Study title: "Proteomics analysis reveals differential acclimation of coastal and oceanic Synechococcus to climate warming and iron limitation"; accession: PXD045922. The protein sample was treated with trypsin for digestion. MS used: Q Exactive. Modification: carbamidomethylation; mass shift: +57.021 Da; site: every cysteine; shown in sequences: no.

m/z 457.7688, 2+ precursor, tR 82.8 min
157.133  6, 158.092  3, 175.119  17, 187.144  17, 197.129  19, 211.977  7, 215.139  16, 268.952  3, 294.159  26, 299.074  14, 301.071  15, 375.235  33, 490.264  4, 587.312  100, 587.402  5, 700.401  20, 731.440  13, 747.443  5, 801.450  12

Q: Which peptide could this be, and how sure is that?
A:
  LTIPDTVR: firm, 99%

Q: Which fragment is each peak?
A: y1-NH3+ at 158.09 | y1+ at 175.12 | a2+ at 187.14 | b2-H2O+ at 197.13 | b2+ at 215.14 | y5++ at 294.16 | y3+ at 375.24 | y4+ at 490.26 | y5+ at 587.31 | y6+ at 700.40 | y7+ at 801.45

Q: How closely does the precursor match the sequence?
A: Calculated m/z: 457.7689; error: -0.3 ppm.

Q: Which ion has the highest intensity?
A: The peak at m/z 587.312 is the ion y5+, which here means the last 5 residues (PDTVR), charge 1+.

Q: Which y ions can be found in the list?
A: y1, y3, y4, y5, y6 and y7.

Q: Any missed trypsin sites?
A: None present.